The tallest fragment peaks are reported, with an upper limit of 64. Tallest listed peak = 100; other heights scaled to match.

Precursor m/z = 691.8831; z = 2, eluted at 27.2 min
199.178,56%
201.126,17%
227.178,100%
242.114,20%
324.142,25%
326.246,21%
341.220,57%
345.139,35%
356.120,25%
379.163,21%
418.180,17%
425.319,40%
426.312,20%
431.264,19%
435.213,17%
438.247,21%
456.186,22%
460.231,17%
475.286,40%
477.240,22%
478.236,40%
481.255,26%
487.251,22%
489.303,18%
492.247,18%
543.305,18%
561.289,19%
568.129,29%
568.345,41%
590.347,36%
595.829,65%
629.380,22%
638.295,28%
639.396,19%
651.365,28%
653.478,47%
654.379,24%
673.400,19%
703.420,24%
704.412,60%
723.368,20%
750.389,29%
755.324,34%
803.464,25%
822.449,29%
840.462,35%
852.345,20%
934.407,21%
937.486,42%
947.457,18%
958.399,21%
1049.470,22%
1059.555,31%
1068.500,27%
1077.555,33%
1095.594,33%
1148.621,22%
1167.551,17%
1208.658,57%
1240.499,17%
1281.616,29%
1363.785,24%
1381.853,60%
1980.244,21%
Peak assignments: 543.305 (y6) | 341.220 (b3 +VQL) | 568.345 (b5 +VQ) | 639.396 (b6 +A) | 840.462 (b8 +NS) | 937.486 (b9 +P) | 1095.594 (b11 +AS) | 1208.658 (b12 +L) | 822.449 (b8-18) | 1077.555 (b11-18)
Top candidate: VQLVQANSPASLVG
P(correct): 0.90
Modifications: none
Molecular formula: C60H103N17O20
Explained intensity: 19%
From protein: Syntenin-1 (SDCBP, O00560)
Species: Homo sapiens
Order not fixed by the main ion series: V1-L3, V4-Q5, N7-S8, A10-S11, V13-G14

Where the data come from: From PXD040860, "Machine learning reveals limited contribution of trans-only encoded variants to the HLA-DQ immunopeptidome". Sample organism: Homo sapiens. The sample: run type: fraction series; strain: IHW09063; material: HLA-homozygous B lymphoblastoid cells; medium: RPMI with 15% fetal bovine serum and sodium pyruvate; extract: HLA-DQ-bound peptides (SPVL3 antibody affinity eluate); fraction: RP-HPLC fraction 21. Take into account that no protease digestion was applied to these peptides. What were the spectra measured on? TripleTOF 5600.